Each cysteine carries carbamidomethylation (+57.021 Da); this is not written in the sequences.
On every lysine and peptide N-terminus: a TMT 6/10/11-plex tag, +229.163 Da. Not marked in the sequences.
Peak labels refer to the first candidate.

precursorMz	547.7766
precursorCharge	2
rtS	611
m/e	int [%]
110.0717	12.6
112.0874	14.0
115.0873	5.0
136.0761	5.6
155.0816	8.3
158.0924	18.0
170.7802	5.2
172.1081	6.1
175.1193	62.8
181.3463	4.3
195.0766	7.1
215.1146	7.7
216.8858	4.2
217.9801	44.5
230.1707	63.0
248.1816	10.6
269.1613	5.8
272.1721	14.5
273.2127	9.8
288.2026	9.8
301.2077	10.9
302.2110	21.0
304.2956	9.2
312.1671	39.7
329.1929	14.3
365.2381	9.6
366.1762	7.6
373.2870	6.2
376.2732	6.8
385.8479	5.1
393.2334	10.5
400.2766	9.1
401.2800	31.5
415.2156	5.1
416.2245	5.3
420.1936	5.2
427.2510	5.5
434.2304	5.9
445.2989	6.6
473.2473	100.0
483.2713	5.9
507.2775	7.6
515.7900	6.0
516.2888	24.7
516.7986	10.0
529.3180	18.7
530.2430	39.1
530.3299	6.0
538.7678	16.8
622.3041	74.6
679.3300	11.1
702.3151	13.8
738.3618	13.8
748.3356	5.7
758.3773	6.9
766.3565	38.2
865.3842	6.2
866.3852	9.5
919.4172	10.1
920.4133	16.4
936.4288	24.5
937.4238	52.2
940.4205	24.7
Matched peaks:
immonium R-17 112.0874
immonium Y 136.0761
PG internal 155.0816
y_1-17 158.0924
y_1 175.1193
y_2-17 215.1146
cleaved tag 230.1707
y_3-17 312.1671
y_3 329.1929
a_1 365.2381
b_1 393.2334
y_4 416.2245
y_5 473.2473
b_2 507.2775
precursor-18^2+ 538.7678
b_3 622.3041
b_4 679.3300
y_7 702.3151
a_5 738.3618
b_5 766.3565
Best match: YNDGSPGR (confidence 99%)
PTMs: only the fixed ones; Formula: C43[13C]4H72N13[15N]O16; Calculated monoisotopic mass: 1093.5355 Da; Mass error: +2.8 ppm; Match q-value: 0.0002; Protein: Choline transporter-like protein 1 (Slc44a1, Q8VII6); Position in protein: 606-613; Organism: Rattus norvegicus

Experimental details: Organism of origin: Rattus norvegicus. Digestion protease: trypsin. The fragmentation method was HCD, and the measurements were made on Q Exactive HF.